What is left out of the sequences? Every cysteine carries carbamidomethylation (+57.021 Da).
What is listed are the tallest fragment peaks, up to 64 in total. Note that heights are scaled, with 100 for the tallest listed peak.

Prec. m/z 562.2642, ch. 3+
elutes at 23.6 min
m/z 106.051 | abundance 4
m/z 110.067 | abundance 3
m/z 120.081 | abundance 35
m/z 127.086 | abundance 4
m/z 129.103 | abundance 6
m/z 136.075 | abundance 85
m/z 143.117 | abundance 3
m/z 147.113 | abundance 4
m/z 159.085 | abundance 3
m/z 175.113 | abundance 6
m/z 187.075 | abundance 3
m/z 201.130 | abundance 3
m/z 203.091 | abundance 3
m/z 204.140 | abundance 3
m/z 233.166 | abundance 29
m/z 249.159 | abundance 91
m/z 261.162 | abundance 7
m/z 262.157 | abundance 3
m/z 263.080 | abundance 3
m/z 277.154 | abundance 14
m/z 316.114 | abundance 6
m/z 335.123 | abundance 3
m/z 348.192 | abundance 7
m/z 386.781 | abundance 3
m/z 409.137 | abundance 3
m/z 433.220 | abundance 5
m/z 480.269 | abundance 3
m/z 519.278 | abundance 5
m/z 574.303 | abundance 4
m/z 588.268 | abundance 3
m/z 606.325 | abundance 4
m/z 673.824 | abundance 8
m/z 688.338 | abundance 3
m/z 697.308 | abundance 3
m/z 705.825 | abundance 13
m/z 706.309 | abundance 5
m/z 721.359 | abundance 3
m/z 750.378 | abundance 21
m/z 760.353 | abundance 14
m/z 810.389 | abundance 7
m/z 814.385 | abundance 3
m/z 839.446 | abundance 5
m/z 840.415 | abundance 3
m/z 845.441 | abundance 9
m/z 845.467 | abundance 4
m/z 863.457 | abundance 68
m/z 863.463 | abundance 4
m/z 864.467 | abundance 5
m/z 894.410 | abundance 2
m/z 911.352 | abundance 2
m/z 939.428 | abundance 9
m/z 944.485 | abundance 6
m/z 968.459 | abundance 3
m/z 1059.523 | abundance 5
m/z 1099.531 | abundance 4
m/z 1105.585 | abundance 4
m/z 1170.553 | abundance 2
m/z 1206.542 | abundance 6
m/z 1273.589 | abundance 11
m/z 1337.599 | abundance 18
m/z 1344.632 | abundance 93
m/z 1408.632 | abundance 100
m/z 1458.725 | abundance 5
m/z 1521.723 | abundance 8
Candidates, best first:
#1 YIAMM(ox)DLQERNER: 0.85
#2 YIAM(ox)MDLQERNER: 0.10
Too few site-determining ions to place the modification firmly.
Modifications: oxidation on M5 | Theoretical neutral mass: 1683.7709 Da | Error: -0.1 ppm | Share of listed intensity explained: 56% | Protein match: Malic enzyme (E6C27_scaffold82G003800, A0A5A7VH34) | Residues: 108-120 | Protein's organism: Cucumis melo | Neutral mass: 1683.771 Da | Stretches of unproven order: L7-E9, R10-R13
Fragment ions, taking the likeliest candidate:
m/z 136.075: Imm-Y
m/z 249.159: a2
m/z 277.154: b2
m/z 348.192: b3
m/z 574.303: y4
m/z 814.385: y6-NH3
m/z 944.485: y7
m/z 1059.523: y8
m/z 1206.542: y9
m/z 1273.589: y10-CH4SO
m/z 1337.599: y10
m/z 1344.632: y11-CH4SO
m/z 1408.632: y11
m/z 1521.723: y12

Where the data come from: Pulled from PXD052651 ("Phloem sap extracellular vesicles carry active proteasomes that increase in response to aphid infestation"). This sample is of Cucumis melo var. momordica origin. Sample conditions: material: phloem sap extracellular vesicles. The proteins were cleaved with trypsin. MS used: TripleTOF 5600.